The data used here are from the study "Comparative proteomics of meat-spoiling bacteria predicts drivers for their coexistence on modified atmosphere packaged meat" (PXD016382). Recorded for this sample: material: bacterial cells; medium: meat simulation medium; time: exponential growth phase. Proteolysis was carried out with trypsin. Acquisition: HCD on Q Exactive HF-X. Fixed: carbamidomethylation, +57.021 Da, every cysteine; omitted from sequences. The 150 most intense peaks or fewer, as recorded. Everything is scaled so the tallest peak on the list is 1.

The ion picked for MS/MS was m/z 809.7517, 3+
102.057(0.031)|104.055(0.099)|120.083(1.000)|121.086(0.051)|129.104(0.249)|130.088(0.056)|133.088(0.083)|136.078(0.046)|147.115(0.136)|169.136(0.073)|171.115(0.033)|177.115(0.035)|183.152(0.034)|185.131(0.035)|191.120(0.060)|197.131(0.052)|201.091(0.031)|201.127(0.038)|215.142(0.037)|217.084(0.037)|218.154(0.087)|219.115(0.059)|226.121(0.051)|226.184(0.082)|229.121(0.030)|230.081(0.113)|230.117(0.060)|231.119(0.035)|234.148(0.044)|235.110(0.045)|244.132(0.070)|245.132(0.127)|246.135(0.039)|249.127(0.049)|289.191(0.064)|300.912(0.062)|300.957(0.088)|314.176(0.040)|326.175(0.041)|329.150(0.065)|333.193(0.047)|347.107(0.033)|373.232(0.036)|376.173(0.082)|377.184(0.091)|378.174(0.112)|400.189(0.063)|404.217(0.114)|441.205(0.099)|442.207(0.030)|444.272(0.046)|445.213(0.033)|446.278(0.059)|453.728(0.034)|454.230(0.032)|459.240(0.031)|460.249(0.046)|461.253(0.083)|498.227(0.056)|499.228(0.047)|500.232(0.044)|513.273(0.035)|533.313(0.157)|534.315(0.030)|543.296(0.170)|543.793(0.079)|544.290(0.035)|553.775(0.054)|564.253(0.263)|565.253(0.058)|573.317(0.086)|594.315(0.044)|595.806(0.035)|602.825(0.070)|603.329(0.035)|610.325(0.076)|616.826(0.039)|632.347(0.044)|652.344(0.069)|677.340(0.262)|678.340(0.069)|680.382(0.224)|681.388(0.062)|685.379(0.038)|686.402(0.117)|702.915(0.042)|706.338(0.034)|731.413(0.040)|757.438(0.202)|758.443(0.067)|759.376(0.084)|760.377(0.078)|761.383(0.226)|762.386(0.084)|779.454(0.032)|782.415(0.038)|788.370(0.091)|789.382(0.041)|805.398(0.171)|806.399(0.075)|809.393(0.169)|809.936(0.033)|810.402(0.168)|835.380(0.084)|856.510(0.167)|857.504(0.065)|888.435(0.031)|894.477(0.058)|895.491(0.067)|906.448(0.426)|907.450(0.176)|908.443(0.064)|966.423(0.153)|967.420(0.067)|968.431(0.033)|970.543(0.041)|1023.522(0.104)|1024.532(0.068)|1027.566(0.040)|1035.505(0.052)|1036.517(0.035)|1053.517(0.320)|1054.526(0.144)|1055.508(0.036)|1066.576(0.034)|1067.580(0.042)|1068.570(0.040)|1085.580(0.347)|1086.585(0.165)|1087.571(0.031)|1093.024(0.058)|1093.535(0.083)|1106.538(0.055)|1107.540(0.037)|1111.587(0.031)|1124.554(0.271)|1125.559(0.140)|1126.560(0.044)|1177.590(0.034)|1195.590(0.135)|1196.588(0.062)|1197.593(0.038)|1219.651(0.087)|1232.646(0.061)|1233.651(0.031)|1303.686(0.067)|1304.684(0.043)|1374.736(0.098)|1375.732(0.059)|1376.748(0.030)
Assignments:
147.115: y1 +K
218.154: y2 +A
289.191: y3 +A
404.217: y4 +D
564.253: y5 +C
677.340: y6 +L
805.398: y7 +Q
906.448: y8 +T
453.728: y8^2+
1053.517: y9 +F
1124.554: y10 +A
1195.590: y11 +A
373.232: b3 +KML
444.272: b4 +A
573.317: b5 +E
686.402: b6 +L
757.438: b7 +A
856.510: b8 +V
970.543: b9 +N
1085.580: b10 +D
543.296: b10^2+
1232.646: b11 +F
616.826: b11^2+
1303.686: b12 +A
652.344: b12^2+
1374.736: b13 +A
129.104: y1-H2O
130.088: y1-NH3
201.127: y2-NH3
788.370: y7-NH3
888.435: y8-H2O
445.213: y8-NH3^2+
1035.505: y9-H2O
1106.538: y10-H2O
553.775: y10-H2O^2+
1177.590: y11-H2O
1067.580: b10-H2O
171.115: AV internal
185.131: LA internal
191.120: FA-CO internal
201.091: AE internal
219.115: FA internal
230.081: ND internal
230.117: TQ internal
249.127: FT internal
314.176: LAE internal
329.150: VND internal
347.107: CDA internal
377.184: FTQ internal
400.189: AVND internal
102.057: Imm-E
104.055: Imm-M
120.083: Imm-F
121.086: Imm-F iso1
454.230: y8^2+ iso1
543.793: b10^2+ iso1
544.290: b10^2+ iso2
565.253: y5 iso1
678.340: y6 iso1
758.443: b7 iso1
806.399: y7 iso1
907.450: y8 iso1
1036.517: y9-H2O iso1
1054.526: y9 iso1
1086.585: b10 iso1
1107.540: y10-H2O iso1
1125.559: y10 iso1
1126.560: y10 iso2
1196.588: y11 iso1
1197.593: y11 iso2
1233.651: b11 iso1
1304.684: b12 iso1
1375.732: b13 iso1
Call: KMLAELAVNDFAAFTQLCDAAK
Confidence in the match: 0.99
Modifications: only the fixed ones; Calculated mass: 2426.1974 Da; Precursor error: +14.8 ppm; Share of listed intensity explained: 61%; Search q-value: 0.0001; Species: Brochothrix thermosphacta; Measured neutral mass: 2426.233 Da; Order taken from the database: K1-L3